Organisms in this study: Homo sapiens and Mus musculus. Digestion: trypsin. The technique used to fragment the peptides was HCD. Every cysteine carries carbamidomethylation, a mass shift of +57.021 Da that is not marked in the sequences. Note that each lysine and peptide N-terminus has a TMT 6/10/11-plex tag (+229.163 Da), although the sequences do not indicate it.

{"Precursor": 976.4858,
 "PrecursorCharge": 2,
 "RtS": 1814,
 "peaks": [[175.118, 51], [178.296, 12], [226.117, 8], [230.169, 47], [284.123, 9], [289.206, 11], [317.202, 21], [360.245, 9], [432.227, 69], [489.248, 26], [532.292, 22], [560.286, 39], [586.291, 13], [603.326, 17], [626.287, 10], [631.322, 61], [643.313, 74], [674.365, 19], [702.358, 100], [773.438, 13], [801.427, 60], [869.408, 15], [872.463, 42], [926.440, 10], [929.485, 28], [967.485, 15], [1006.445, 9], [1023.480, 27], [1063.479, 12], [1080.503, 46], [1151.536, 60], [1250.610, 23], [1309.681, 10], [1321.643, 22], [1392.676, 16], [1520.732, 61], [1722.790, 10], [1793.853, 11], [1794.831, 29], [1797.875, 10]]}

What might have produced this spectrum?
SDGAAAVAGPGPEGPAGADR
Assignment confidence: high, 99%
Alternatives: -

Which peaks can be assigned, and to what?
{"y1": 175.118, "internal AGP": 226.117, "whole tag": 230.169, "internal GPE": 284.123, "a1": 289.206, "b1": 317.202, "b2": 432.227, "b3": 489.248, "a4": 532.292, "b4": 560.286, "y6": 586.291, "a5": 603.326, "y7-NH3": 626.287, "b5": 631.322, "y7": 643.313, "a6": 674.365, "b6": 702.358, "b7": 801.427, "y9": 869.408, "b8": 872.463, "b9": 929.485, "parent-H2O++": 967.485, "y11-NH3": 1006.445, "y11": 1023.480, "y12-NH3": 1063.479, "y12": 1080.503, "y13": 1151.536, "y14": 1250.610, "y15": 1321.643, "y16": 1392.676, "y18": 1520.732}

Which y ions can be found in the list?
y1, y6, y7, y9, y11, y12, y13, y14, y15, y16 and y18.

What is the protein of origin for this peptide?
XK-related protein 7 (Xkr7, Q5GH64, Mus musculus), residues 5 to 24.

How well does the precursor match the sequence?
Referenced to the computed m/z of 976.4872, the error is -1.4 ppm.

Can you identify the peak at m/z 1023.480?
m/z 1023.480 is due to y11, that is, the last 11 residues (PGPEGPAGADR), charge 1+.